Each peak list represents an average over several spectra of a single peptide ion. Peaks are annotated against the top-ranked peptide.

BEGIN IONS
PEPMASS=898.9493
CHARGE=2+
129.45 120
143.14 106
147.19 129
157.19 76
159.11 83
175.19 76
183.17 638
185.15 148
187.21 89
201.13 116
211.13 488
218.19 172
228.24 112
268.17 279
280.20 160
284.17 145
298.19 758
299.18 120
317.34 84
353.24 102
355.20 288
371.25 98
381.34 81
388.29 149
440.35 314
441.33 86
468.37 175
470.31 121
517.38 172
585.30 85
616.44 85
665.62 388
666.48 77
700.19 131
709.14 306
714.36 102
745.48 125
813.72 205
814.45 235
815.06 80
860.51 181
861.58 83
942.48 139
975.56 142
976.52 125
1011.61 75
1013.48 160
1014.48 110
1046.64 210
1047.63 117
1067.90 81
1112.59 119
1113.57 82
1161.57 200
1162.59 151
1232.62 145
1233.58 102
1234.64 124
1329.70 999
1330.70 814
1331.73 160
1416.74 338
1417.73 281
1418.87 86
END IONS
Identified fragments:
147.19 → y1
218.19 → y2
317.34 → y3
388.29 → y4
517.38 → y5
616.44 → y6
745.48 → y7
860.51 → y8
975.56 → y9
1046.64 → y10
1161.57 → y11
1232.62 → y12
1329.70 → y13
665.62 → y13^2+
1416.74 → y14
709.14 → y14^2+
268.17 → b3
381.34 → b4
468.37 → b5
201.13 → y2-NH3
371.25 → y4-NH3
143.14 → a2
353.24 → a4
440.35 → a5
861.58 → y8 13C
1047.63 → y10 13C
1162.59 → y11 13C
1233.58 → y12 13C
1330.70 → y13 13C
1417.73 → y14 13C
Candidate sequences:
1. GLPLSPADADDEVEAVAK, probability 99%
Modifications: none
Calculated mass: 1795.8840 Da
Share of listed intensity explained: 54%
Bond coverage: 15 of 17
Order not fixed by the main ion series: G1-P3

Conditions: The sample is from Zea mays. Fragment ions were generated by HCD. Fragments were measured at unit resolution, so match them within 0.5 m/z.